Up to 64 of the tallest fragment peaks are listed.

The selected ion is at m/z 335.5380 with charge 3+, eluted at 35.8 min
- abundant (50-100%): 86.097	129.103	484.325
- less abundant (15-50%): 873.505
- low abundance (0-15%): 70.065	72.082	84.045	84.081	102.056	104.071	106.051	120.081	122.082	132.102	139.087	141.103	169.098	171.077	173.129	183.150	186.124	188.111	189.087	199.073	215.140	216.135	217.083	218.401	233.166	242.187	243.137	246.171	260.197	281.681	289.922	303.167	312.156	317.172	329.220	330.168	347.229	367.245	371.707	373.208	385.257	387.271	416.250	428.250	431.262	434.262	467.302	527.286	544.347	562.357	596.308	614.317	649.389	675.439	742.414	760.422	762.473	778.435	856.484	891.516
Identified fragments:
132.102  y1
260.197  y2
347.229  y3
434.262  y4
562.357  y5
281.681  y5++
675.439  y6
762.473  y7
891.516  y8
243.137  b2
330.168  b3
373.208  b7++
873.505  b8
242.187  y2-H2O
329.220  y3-H2O
416.250  y4-H2O
544.347  y5-H2O
312.156  b3-H2O
856.484  b8-NH3
428.250  b8-H2O++
215.140  a2
303.167  internal KSS
431.262  internal KSSK
84.045  immonium E-H2O
84.081  immonium K-NH3
86.097  immonium L/I
102.056  immonium E
Proposed peptide: IESLKSSKI - confident
Formula: C44H81N11O15
Monoisotopic mass: 1003.5914 Da
Mass error: +0.8 ppm
Intensity explained: 44%
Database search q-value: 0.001
Organism: Homo sapiens
Measured neutral mass: 1003.592 Da
Order taken from the database: none

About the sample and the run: The sample under study is from Homo sapiens. Conditions of this sample: extract: MHC class I immunoprecipitated peptides. Measurement was carried out with no protease digestion. Acquisition instrument: orbitrap.